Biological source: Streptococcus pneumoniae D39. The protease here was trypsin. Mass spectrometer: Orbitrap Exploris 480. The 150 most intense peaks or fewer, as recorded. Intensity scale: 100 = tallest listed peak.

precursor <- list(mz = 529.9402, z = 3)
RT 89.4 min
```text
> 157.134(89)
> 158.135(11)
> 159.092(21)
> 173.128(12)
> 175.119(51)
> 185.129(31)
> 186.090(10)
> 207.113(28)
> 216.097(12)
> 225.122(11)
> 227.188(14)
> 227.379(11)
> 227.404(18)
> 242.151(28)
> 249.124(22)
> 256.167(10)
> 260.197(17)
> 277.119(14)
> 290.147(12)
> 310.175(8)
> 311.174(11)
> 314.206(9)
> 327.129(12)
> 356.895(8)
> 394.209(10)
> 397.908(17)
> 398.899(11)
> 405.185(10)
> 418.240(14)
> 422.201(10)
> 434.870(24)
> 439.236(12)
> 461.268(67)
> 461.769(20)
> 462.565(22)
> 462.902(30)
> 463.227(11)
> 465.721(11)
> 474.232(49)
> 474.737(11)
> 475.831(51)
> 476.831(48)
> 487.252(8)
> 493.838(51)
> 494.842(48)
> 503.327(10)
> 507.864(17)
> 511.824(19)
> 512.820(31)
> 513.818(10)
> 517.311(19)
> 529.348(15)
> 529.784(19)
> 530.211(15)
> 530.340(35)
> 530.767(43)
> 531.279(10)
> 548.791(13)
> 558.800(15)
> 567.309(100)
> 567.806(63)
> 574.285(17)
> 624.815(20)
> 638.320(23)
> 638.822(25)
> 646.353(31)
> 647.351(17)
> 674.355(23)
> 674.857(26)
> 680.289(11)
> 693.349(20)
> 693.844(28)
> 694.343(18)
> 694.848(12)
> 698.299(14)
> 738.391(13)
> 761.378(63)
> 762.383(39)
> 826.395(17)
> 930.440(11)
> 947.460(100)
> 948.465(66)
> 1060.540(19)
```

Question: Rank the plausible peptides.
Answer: {"ALQGASIWDEVKDR": "99%"}

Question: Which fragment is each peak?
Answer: 157.13 [a2], 158.14 [a2 isotope], 159.09 [imm W], 175.12 [y1], 185.13 [b2], 216.10 [internal GAS], 290.15 [y2], 418.24 [y3], 465.72 [y7-NH3++], 474.23 [y7++], 474.74 [y7++ isotope], 517.31 [y4], 574.29 [y9++], 638.32 [y11++], 638.82 [y11++ isotope], 646.35 [y5], 647.35 [y5 isotope], 693.35 [y12-H2O++], 693.84 [y12-NH3++], 694.34 [y12-NH3++ isotope], 694.85 [y12-NH3++ 2nd isotope], 761.38 [y6], 762.38 [y6 isotope], 930.44 [y7-NH3], 947.46 [y7], 948.47 [y7 isotope], 1060.54 [y8]

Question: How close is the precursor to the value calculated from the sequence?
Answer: Theory gives m/z 529.9424; the error is then -4.1 ppm.

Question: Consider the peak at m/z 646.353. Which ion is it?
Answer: The identity of the m/z 646.353 peak is y5: the last 5 residues (EVKDR), charge 1+.

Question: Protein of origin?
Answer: Phosphate import ATP-binding protein PstB 1 (pstB1, P63373), residues 128 to 141.

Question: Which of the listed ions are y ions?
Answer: y1, y2, y3, y4, y5, y6, y7, y8, y9 and y11.